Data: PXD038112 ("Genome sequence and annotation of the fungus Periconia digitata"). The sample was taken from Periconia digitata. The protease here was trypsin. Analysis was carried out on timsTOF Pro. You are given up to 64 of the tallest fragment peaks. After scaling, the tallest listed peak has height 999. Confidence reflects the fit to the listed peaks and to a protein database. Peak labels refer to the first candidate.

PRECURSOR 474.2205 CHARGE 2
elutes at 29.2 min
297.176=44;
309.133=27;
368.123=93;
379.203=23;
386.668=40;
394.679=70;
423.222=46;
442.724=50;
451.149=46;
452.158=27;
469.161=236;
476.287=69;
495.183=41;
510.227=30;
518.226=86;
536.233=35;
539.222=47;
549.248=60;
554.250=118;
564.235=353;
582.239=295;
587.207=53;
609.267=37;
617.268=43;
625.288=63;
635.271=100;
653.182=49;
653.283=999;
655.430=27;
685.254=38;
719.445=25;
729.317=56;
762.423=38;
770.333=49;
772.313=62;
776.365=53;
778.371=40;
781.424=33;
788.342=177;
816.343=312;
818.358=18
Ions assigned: 368.123 (b3 +DDH), 469.161 (b4 +T), 653.283 (b6 +LA), 816.343 (b7 +Y), 451.149 (b4-H2O), 564.235 (b5-H2O), 635.271 (b6-H2O)
Likeliest peptide: DDHTLAYI
Chance of being right: 0.95
Mass error: -13.9 ppm
Matched intensity: 52%
Cleavages seen: 4 of 7
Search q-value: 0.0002
From protein: AMP-dependent synthetase/ligase domain-containing protein (PDIGIT_LOCUS3020, A0A9W4XFN7)
Residues: 558-565
Neutral mass: 946.426 Da
Order taken from the database: D1-H3, L5-A6